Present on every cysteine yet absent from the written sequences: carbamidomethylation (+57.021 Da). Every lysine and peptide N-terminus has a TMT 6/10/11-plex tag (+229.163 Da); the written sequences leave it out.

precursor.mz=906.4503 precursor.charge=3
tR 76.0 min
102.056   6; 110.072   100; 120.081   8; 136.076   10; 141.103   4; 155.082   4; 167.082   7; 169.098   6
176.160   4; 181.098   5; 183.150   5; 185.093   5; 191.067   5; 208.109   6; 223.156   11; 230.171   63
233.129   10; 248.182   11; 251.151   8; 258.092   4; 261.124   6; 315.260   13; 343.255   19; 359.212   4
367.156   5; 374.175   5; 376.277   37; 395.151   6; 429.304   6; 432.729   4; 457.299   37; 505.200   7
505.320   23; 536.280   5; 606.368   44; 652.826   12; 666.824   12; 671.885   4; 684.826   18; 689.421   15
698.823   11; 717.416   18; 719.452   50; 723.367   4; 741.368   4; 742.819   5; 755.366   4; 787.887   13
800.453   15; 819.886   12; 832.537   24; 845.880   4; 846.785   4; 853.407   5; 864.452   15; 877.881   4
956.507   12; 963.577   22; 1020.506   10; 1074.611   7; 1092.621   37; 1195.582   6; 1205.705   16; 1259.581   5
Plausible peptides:
#1 INPYM[Oxidation]SS[Phospho]PCHIEMILTEK, 75%
#2 INPYM[Oxidation]S[Phospho]SPCHIEMILTEK, 20%
Too few site-determining ions to place the modification firmly.
Peak annotations under the best match:
* 376.28 = y1
* 505.32 = y2
* 606.37 = y3
* 719.45 = y4
* 832.54 = y5
* 963.58 = y6
* 1092.62 = y7
* 1205.71 = y8
* 671.89 = y9²⁺
* 343.26 = b1
* 457.30 = b2
* 717.42 = b4
* 864.45 = b5
* 877.88 = b12²⁺
* 1074.61 = y7-H2O
* 800.45 = b5-CH4SO
* 1020.51 = b7-H3PO4
* 315.26 = a1
* 429.30 = a2
* 689.42 = a4
* 223.16 = internal HI-CO
* 233.13 = internal PY-CO
* 251.15 = internal HI
* 258.09 = internal PC
* 261.12 = internal PY
* 374.18 = internal IEM
* 395.15 = internal PCH
* 102.06 = E immonium
* 110.07 = H immonium
* 136.08 = Y immonium
* 230.17 = tag ion

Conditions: Sample species: Mus musculus. Conditions of this sample: method: TMT labelled, phosphopeptide enrichment, LC-MS/MS. Protein digestion was performed with trypsin. MS/MS fragmentation: HCD.